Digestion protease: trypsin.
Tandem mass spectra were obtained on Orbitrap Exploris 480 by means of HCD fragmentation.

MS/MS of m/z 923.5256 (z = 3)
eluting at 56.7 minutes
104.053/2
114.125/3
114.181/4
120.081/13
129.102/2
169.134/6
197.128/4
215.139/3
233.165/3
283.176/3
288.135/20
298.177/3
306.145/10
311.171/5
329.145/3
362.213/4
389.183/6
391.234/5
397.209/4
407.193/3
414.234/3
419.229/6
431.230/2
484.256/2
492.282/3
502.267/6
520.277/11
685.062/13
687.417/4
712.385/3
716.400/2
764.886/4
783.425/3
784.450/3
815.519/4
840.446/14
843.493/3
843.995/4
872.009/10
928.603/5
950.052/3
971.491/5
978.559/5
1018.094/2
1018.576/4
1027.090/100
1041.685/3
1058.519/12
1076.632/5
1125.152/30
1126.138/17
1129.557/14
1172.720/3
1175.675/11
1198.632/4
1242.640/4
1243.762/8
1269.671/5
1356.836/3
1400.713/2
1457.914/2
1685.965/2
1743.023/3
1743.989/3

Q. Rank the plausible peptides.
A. ASFITPVPGGVGPMTIAMLLKNTLLAR [very high, 99%]

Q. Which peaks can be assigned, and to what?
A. 104.05 (imm M), 120.08 (imm F), 169.13 (PV-CO internal), 197.13 (PV internal), 215.14 (IT internal), 288.14 (b3-H2O), 298.18 (TPV internal), 306.15 (b3), 311.17 (VPGG internal), 391.23 (a4), 419.23 (b4), 492.28 (a5), 502.27 (b5-H2O), 520.28 (b5), 687.42 (y6), 716.40 (b7), 815.52 (y7), 843.49 (y15^2+), 844.00 (y15^2+ isotope), 872.01 (y16^2+), 928.60 (y8), 950.05 (y18^2+), 978.56 (y19^2+), 1018.09 (y20-H2O^2+), 1018.58 (y20-NH3^2+), 1027.09 (y20^2+), 1041.69 (y9), 1076.63 (y21^2+), 1125.15 (y22^2+), 1172.72 (y10), 1175.68 (y23^2+), 1243.76 (y11), 1356.84 (y12), 1457.91 (y13), 1685.97 (y15), 1743.02 (y16)

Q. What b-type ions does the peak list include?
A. b3, b4, b5 and b7.

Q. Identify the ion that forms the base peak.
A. That's y20^2+ at m/z 1027.090, in other words the last 20 residues (PGGVGPMTIAMLLKNTLLAR), charge 2+.

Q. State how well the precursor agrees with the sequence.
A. +2.1 ppm, based on a calculated m/z of 923.5237.

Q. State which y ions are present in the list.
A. y6, y7, y8, y9, y10, y11, y12, y13, y15, y16, y18, y19, y20, y21, y22 and y23.